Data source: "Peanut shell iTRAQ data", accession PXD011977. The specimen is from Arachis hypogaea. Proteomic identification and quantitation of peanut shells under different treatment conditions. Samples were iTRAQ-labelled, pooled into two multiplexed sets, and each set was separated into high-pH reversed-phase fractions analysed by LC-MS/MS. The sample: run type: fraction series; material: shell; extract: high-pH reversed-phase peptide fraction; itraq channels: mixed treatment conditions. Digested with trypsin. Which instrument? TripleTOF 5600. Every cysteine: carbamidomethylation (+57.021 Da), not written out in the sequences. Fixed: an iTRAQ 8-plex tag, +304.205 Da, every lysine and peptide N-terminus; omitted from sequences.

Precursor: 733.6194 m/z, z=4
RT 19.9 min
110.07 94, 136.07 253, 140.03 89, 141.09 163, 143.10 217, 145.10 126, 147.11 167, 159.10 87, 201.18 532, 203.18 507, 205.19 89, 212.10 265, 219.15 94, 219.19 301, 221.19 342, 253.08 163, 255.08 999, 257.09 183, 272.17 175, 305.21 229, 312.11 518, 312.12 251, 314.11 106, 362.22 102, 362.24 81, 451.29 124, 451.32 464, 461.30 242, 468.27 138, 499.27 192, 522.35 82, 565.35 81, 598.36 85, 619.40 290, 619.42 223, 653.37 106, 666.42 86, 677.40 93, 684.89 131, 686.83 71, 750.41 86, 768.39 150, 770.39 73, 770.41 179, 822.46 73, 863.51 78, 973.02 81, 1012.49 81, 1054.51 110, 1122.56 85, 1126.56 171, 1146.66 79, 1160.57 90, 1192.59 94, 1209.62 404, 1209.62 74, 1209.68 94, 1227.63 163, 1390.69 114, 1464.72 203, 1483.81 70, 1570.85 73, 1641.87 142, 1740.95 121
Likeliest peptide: GVHGDLNETYFVGNVDEDSQK
Chance of being right: 0.90
Other candidates: n/a
Calculated monoisotopic mass: 2930.4508 Da
Precursor mass error: -0.8 ppm
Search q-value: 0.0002
Precursor neutral mass: 2930.448 Da
Residues the ladder does not order: G1-V2, G4-D5, L6-N7, F11-D18, S19-Q20
Peak identities: {"451.32": "y1", "666.42": "y3", "461.30": "b2", "598.36": "b3", "770.41": "b5", "499.27": "b7²⁺", "1126.56": "b8", "1227.63": "b9", "1390.69": "b10", "1209.62": "b9-H2O", "110.07": "imm H", "136.07": "imm Y", "305.21": "intact tag"}